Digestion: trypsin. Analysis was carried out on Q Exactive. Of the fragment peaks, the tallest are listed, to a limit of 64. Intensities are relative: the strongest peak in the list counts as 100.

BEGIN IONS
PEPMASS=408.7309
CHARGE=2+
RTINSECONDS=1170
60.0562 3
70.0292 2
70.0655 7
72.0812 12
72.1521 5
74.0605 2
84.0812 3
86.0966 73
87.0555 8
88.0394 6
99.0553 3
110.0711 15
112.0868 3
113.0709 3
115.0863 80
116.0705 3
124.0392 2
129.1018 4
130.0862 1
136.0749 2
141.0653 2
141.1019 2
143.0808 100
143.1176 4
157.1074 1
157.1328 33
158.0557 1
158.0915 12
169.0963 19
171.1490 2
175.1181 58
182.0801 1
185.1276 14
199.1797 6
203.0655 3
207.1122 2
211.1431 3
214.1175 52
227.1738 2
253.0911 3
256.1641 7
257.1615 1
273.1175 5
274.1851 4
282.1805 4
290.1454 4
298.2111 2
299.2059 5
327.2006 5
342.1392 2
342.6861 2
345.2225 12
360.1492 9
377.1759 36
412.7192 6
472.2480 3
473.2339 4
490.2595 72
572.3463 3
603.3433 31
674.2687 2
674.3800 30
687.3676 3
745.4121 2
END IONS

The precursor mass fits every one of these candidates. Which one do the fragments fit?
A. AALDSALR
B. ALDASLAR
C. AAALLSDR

Option C.

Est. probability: 0.99
Assigned peaks: y_1 175.1181, y_2 290.1454, y_3 377.1759, y_4 490.2595, y_5 603.3433, y_6 674.3800, y_7 745.4121, b_2 143.0808, b_3 214.1175, b_4 327.2006, y_1-H2O 157.1074, y_1-NH3 158.0915, y_2-NH3 273.1175, y_3-NH3 360.1492, y_4-H2O 472.2480, y_4-NH3 473.2339, a_2 115.0863, a_4 299.2059, internal AL-CO 157.1328, internal AL 185.1276, internal LL-CO 199.1797, internal SD 203.0655, internal LL 227.1738, internal AAL 256.1641, internal ALL 298.2111, immonium L/I 86.0966, immonium D 88.0394, immonium R-NH3 112.0868